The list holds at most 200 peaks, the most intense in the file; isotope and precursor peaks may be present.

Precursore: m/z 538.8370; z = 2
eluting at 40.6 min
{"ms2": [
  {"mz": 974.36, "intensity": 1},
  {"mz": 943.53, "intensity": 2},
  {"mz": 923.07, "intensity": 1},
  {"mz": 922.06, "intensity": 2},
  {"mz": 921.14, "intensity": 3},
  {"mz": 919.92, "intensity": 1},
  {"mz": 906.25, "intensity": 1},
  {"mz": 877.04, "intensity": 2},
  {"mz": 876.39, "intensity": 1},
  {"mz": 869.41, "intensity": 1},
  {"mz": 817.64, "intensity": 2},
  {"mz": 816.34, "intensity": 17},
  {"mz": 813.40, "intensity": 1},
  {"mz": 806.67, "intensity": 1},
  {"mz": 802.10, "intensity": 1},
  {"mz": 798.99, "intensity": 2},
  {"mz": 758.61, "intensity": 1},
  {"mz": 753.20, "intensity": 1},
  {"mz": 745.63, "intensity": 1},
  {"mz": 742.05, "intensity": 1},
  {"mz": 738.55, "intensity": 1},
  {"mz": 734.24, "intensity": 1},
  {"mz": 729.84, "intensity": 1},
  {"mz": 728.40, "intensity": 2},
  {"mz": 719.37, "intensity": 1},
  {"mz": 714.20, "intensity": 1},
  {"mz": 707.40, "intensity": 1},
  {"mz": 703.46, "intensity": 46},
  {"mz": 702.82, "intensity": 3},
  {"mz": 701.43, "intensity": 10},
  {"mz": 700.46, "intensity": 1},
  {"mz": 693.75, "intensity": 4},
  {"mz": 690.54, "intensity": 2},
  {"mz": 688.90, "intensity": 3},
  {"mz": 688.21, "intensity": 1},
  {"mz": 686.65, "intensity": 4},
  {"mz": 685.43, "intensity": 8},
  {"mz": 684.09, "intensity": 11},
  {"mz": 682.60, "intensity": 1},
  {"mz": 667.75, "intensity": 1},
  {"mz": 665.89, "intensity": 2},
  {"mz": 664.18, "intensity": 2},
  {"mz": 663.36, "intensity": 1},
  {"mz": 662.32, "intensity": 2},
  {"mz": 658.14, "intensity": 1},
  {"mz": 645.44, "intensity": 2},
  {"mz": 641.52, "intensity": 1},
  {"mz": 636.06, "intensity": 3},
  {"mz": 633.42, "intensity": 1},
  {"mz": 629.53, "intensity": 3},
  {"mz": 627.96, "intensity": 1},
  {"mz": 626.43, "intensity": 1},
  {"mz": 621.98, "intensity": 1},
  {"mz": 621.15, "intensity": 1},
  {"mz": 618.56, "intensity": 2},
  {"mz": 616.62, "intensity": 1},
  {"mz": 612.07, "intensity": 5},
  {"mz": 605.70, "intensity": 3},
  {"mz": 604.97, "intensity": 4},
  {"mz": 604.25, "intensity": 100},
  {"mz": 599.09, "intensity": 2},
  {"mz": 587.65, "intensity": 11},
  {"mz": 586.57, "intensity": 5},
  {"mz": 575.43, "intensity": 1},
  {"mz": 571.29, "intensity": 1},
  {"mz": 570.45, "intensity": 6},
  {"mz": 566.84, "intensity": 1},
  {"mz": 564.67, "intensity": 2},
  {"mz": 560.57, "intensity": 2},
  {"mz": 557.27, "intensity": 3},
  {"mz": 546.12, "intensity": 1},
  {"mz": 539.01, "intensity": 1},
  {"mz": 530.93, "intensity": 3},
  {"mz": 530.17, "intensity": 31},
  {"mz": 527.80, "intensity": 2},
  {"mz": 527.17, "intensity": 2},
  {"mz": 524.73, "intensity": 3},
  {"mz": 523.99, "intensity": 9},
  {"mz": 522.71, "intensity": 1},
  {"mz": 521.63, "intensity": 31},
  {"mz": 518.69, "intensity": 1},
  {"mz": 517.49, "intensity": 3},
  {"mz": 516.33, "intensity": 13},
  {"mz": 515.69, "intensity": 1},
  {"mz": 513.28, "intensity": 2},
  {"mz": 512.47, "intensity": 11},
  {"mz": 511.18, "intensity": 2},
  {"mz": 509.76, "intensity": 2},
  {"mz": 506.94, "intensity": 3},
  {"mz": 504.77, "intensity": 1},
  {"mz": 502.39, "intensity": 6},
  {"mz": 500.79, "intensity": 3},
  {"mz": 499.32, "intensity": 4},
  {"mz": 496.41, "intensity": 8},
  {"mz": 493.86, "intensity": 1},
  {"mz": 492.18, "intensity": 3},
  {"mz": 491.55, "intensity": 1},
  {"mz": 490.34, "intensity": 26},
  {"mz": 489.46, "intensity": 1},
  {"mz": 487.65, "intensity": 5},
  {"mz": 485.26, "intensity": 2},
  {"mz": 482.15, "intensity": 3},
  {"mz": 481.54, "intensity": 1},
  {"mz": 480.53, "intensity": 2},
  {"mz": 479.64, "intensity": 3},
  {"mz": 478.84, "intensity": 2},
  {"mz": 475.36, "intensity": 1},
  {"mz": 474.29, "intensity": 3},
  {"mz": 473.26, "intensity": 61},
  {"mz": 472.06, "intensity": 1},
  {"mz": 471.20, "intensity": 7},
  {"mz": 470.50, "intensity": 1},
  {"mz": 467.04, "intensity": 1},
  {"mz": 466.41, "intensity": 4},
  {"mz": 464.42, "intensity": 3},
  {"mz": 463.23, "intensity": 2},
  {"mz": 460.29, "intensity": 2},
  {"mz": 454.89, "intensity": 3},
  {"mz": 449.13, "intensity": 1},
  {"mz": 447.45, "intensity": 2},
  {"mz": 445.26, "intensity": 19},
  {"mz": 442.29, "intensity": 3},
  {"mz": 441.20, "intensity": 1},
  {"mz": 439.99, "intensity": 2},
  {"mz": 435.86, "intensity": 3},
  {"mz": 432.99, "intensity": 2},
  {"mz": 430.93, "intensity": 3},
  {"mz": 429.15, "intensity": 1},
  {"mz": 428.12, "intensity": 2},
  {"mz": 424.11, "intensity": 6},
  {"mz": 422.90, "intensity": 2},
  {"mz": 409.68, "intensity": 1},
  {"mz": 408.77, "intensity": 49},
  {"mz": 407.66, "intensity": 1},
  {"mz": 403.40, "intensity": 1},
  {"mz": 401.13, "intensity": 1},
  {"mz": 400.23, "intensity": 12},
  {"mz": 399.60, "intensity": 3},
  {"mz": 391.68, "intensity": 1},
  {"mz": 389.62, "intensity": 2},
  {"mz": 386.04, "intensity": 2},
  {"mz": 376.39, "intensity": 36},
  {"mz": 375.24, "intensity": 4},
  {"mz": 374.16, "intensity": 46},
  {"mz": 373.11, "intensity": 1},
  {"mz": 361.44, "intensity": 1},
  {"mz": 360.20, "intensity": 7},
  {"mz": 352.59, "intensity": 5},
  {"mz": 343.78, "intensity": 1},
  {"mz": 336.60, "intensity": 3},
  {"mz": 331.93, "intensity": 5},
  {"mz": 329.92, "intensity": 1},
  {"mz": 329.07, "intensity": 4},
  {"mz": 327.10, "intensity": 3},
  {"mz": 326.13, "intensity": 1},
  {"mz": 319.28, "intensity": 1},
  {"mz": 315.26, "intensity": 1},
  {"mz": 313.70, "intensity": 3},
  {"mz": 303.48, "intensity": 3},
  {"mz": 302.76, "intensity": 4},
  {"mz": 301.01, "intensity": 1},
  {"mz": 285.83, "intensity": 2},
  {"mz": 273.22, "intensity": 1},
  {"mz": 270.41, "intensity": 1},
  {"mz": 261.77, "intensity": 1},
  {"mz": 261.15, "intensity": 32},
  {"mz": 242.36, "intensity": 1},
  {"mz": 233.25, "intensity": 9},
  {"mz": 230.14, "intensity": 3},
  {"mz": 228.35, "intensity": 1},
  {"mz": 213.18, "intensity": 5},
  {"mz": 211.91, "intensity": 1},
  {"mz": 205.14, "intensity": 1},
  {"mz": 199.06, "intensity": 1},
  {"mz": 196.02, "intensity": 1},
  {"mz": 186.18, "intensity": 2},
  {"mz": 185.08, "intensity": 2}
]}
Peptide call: LFLVNNK[TMT6plex] (prob. 99%)
Modifications: a TMT 6/10/11-plex tag on K7
Precursor mass error: +0.2 ppm
Share of listed intensity explained: 54%
Backbone bonds with an ion: 5 of 6
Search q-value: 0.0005
Neutral mass: 1075.659 Da
Order not fixed by the main ion series: L1-F2
Fragment ions:
ion	m/z
a2	233.25
b2	261.15
b3	374.16
b3 13C	375.24
y1	376.39
y5++	408.77
a4	445.26
b4	473.26
b4 13C	474.29
y2	490.34
prec-H2O++	530.17
y3	604.25
b6	701.43
y4	703.46
y5	816.34

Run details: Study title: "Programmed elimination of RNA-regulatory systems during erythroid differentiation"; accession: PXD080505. Species in the dataset: Homo sapiens and Mus musculus. Enzymatic digestion was performed using trypsin. Frag. method: CID. MS2 resolution: low (0.5 m/z tolerance).